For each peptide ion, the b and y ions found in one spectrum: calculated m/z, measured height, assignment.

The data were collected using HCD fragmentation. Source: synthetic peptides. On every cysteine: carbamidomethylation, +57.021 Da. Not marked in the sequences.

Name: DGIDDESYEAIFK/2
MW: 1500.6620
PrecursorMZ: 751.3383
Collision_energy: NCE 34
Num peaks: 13
147.11 63 y1
173.06 28 b2
286.14 21 b3
294.18 99 y2
401.17 20 b4
407.27 39 y3
478.30 46 y4
607.34 25 y5
770.41 32 y6
857.44 72 y7
986.48 32 y8
1101.51 38 y9
1216.54 100 y10

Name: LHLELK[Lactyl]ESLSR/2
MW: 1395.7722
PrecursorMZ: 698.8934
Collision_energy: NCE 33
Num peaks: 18
175.12 16 y1
251.15 75 b2
262.15 4 y2
364.23 22 b3
375.24 1 y3
462.27 8 y4
493.28 7 b4
591.31 7 y5
606.36 3 b5
642.35 30 y10²⁺
791.43 18 y6
806.48 2 b6
904.51 22 y7
935.52 1 b7
1022.55 2 b8
1033.55 51 y8
1146.64 100 y9
1283.70 1 y10

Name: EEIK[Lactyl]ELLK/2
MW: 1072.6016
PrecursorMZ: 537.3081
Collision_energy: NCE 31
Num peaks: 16
147.11 100 y1
259.09 18 b2
260.20 35 y2
351.17 1 b5²⁺
351.72 9 y5²⁺
372.18 3 b3
373.28 25 y3
408.27 29 y6²⁺
472.79 1 y7²⁺
502.32 65 y4
572.29 4 b4
701.34 1 b5
702.44 75 y5
815.52 57 y6
927.50 1 b7
944.57 3 y7

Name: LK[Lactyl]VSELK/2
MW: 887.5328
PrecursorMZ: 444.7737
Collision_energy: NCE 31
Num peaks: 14
147.11 30 y1
260.20 42 y2
288.17 1 y5²⁺
314.21 51 b2
315.18 1 b5²⁺
388.23 8 y6²⁺
389.24 5 y3
413.28 12 b3
476.27 32 y4
500.31 2 b4
575.34 100 y5
629.35 5 b5
742.43 1 b6
775.46 50 y6

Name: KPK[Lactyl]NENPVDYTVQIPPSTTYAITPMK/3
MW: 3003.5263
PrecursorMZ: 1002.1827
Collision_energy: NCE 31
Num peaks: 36
147.11 8 y1
295.17 8 y5²⁺
375.21 26 y3
412.22 5 y7²⁺
426.27 13 b3
440.73 16 b7²⁺
589.34 3 y5
605.31 10 y11²⁺
629.31 11 b10²⁺
653.84 100 y12²⁺
660.37 4 y6
679.83 18 b11²⁺
710.38 4 y13²⁺
729.37 11 b12²⁺
783.40 7 b6
823.44 21 y7
849.94 15 b14²⁺
874.47 5 y16²⁺
880.45 26 b7
924.49 20 y8
946.99 4 b16²⁺
979.52 25 b8
990.51 7 b17²⁺
1091.55 2 b19²⁺
1094.55 29 b9
1209.62 12 y11
1233.12 7 y22²⁺
1257.61 6 b10
1290.14 9 y23²⁺
1306.67 93 y12
1358.66 7 b11
1419.76 5 y13
1457.73 1 b12
1547.81 1 y14
1585.79 1 b13
1698.87 2 b14

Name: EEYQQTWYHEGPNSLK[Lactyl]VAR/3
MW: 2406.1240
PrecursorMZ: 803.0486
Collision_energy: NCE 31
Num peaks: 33
175.12 36 y1
246.16 20 y2
259.09 86 b2
329.72 3 y5²⁺
345.22 16 y3
422.16 13 b3
430.25 1 y7²⁺
478.78 13 y8²⁺
507.29 2 y9²⁺
545.34 39 y4
550.21 6 b4
571.81 1 y10²⁺
640.34 82 y11²⁺
658.42 15 y5
678.27 2 b5
721.87 53 y12²⁺
745.46 20 y6
814.91 40 y13²⁺
859.50 15 y7
865.44 74 y14²⁺
929.47 40 y15²⁺
956.55 23 y8
965.40 1 b7
993.50 20 y16²⁺
1013.57 100 y9
1075.03 14 y17²⁺
1139.55 1 y18²⁺
1142.62 52 y10
1279.68 39 y11
1442.74 10 y12
1451.59 1 b11
1628.82 3 y13
1729.87 3 y14

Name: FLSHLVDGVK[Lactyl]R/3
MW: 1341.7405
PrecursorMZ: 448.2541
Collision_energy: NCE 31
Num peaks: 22
175.12 100 y1
237.66 5 y3²⁺
261.16 23 b2
266.17 4 y4²⁺
299.67 4 b5²⁺
348.19 11 b3
375.24 24 y2
474.30 3 y3
485.25 10 b4
498.29 27 y8²⁺
531.32 38 y4
541.80 28 y9²⁺
598.33 47 b5
598.34 47 y10²⁺
646.35 56 y5
697.40 1 b6
745.42 35 y6
812.43 1 b7
858.50 36 y7
869.45 2 b8
995.56 2 y8
1082.60 1 y9

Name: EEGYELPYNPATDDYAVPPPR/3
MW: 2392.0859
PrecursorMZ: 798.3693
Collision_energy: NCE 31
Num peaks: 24
175.12 9 y1
233.64 8 y4²⁺
259.09 3 b2
272.17 5 y2
369.22 7 y3
466.28 35 y4
565.35 7 y5
601.30 1 y11²⁺
608.22 2 b5
636.38 4 y6
721.30 3 b6
799.45 100 y7
818.36 1 b7
836.90 1 y15²⁺
914.47 2 y8
981.42 1 b8
1068.01 1 y19²⁺
1095.46 1 b9
1130.55 3 y10
1132.53 1 y20²⁺
1201.58 2 y11
1263.55 1 b11
1298.64 2 y12
1828.75 1 b16

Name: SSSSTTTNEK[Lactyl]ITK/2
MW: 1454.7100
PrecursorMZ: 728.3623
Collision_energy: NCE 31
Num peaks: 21
147.11 77 y1
175.07 87 b2
248.16 84 y2
262.10 28 b3
349.14 5 b4
361.24 40 y3
453.25 1 y7²⁺
503.77 11 y8²⁺
554.30 4 y9²⁺
561.36 37 y4
641.33 7 y11²⁺
652.28 2 b7
690.40 18 y5
766.32 1 b8
804.45 68 y6
895.36 1 b9
905.49 86 y7
1006.54 100 y8
1107.59 53 y9
1194.62 33 y10
1281.65 10 y11